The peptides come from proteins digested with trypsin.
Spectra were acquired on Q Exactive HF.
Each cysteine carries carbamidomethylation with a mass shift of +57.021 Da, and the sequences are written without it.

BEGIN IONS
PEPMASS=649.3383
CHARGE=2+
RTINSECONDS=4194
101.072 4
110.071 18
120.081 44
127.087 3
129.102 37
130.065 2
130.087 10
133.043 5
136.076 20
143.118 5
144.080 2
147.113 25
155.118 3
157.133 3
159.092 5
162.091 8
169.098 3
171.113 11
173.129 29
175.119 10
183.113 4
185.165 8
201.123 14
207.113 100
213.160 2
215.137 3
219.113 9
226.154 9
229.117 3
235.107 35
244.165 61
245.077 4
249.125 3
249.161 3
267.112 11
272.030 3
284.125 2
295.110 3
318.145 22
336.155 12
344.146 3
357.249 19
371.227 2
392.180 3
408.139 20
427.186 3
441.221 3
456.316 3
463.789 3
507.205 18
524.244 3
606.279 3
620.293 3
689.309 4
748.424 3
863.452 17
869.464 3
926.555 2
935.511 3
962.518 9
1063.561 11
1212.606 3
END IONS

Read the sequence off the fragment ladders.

Precursor m/z 649.3383, charge 2+, neutral mass 1296.662 Da.

y series, C-terminal residue first, counted from water plus a proton (19.018):
y1 147.113: +128.095 = K
y2 244.165: +97.052 = P
y3 357.249: +113.084 = L/I
y4 456.316: +99.067 = V
y6 748.424: +292.108 = a mass that would fit E + Y
y7 863.452: +115.028 = D
y8 962.518: +99.066 = V
y9 1063.561: +101.043 = T
Intact peptide (MH+) less the final y ion: 234.11 = a mass that would fit A + Y, or F + S, or H + P

Start at 1.007 (a proton) and follow the b series from the N-terminus:
b2 235.107: +234.100 = a mass that would fit A + Y, or F + S, or H + P
b3 336.155: +101.048 = T

What the steps support is [234.100 Da]TVD[292.108 Da]VLPK; they leave the rest open. Any L could be I.

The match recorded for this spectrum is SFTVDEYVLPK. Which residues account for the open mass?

SF accounts for the 234.100 gap (calc. 234.100).
EY accounts for the 292.108 gap (calc. 292.106).
The peptide's calculated mass is 1296.660 Da.

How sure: 99%
Peak identities:
m/z 120.081: imm. F
m/z 129.102: y1-H2O
m/z 130.087: y1-NH3
m/z 136.076: imm. Y
m/z 147.113: y1
m/z 173.129: internal-TV-CO
m/z 183.113: internal-TV-H2O
m/z 185.165: internal-VL-CO
m/z 201.123: internal-TV
m/z 207.113: a2
m/z 213.160: internal-VL
m/z 226.154: y2-H2O
m/z 235.107: b2
m/z 244.165: y2
m/z 245.077: internal-DE
m/z 249.125: internal-FT
m/z 318.145: b3-H2O
m/z 336.155: b3
m/z 344.146: internal-VDE
m/z 357.249: y3
m/z 392.180: internal-EYV
m/z 408.139: internal-DEY
m/z 456.316: y4
m/z 507.205: internal-VDEY
m/z 748.424: y6
m/z 863.452: y7
m/z 962.518: y8
m/z 1063.561: y9